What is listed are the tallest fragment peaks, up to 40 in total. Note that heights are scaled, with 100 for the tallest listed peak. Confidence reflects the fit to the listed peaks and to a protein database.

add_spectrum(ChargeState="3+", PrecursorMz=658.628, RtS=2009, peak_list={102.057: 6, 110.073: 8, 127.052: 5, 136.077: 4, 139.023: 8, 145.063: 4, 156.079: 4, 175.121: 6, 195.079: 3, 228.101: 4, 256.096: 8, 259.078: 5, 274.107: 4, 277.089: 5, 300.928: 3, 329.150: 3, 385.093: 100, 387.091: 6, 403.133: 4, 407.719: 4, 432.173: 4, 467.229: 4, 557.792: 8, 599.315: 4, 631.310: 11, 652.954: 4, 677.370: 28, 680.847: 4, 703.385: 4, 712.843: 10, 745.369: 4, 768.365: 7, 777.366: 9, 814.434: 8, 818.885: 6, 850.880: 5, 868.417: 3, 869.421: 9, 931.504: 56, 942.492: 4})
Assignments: immonium E 102.057, immonium H 110.073, b2-H2O 127.052, immonium Y 136.077, b2 145.063, y1 175.121, b3-H2O 256.096, b3 274.107, b4-H2O 403.133, y6++ 407.719, y3 467.229, y9++ 557.792, y10-CH4SO++ 599.315, y10++ 631.310, p-NH3+++ 652.954, y5 677.370, y11-CH4SO++ 680.847, y11++ 712.843, y12-CH4SO++ 745.369, y12-H2O++ 768.365, y12++ 777.366, y6 814.434, y13-CH4SO++ 818.885, y13++ 850.880, y7 942.492
Proposed sequence: GSEM[+15.9949]EYM[+15.9949]TAQHPLYER [99%]
Modifications: oxidation on M4 and oxidation on M7 | Theoretical neutral mass: 1972.8295 Da | Matched intensity: 44% | Cleavages seen: 11 of 15 | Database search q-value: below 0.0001 | Protein's organism: Carnobacterium divergens | Measured neutral mass: 1972.862 Da | Order not shown by the fragments: G1-S2, T8-A9, P12-L13, Y14-E15

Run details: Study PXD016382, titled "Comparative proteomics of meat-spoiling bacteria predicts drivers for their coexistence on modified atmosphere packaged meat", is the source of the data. Recorded for this sample: material: bacterial cells; medium: meat simulation medium; time: exponential growth phase. The peptides come from proteins digested with trypsin. MS/MS on Q Exactive HF-X, fragmentation by HCD.